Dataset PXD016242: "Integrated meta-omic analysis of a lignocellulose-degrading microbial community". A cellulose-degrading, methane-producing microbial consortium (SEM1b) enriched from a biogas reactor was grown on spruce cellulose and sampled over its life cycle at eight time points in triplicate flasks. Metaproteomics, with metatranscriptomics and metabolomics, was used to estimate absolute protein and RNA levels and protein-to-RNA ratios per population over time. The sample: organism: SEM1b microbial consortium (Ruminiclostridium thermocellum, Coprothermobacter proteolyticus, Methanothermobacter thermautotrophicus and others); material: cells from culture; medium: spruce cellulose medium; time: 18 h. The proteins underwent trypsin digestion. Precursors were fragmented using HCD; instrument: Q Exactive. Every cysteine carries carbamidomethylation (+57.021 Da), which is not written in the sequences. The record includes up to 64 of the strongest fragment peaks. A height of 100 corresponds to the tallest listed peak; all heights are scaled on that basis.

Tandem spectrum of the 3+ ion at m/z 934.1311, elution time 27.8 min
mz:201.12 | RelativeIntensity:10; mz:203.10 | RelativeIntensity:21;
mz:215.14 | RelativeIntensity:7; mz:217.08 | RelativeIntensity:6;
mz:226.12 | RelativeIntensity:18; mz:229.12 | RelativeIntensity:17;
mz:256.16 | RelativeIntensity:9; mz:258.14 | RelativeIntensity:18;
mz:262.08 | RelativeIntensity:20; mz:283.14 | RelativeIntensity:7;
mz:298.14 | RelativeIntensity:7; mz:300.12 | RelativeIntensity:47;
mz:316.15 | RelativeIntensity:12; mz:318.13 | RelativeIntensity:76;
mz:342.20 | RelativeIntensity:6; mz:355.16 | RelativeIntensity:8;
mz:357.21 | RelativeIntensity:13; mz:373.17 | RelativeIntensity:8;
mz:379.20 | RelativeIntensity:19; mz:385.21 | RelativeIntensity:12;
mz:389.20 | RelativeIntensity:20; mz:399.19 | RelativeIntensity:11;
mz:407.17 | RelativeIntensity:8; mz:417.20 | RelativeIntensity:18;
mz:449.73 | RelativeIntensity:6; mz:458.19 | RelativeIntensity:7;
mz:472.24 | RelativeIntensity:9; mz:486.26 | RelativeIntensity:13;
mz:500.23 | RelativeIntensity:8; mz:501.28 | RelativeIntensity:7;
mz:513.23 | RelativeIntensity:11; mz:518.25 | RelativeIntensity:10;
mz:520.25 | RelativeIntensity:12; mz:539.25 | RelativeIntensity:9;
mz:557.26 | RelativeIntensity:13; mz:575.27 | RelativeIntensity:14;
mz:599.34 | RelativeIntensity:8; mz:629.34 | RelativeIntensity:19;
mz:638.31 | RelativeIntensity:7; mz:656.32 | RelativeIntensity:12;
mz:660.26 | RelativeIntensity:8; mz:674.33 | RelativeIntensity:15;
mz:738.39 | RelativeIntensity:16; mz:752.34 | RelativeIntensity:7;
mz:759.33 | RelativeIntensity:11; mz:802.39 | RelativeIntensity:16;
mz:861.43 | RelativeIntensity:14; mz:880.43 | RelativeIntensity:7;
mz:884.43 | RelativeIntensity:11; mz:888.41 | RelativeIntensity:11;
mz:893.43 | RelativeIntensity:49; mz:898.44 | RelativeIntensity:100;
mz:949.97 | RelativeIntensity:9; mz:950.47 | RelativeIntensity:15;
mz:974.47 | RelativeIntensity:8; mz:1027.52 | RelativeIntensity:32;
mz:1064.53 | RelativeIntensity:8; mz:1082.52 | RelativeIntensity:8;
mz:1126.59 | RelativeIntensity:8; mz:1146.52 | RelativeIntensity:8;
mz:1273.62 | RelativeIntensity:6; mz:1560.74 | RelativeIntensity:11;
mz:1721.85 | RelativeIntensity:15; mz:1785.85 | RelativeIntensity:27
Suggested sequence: no reliable match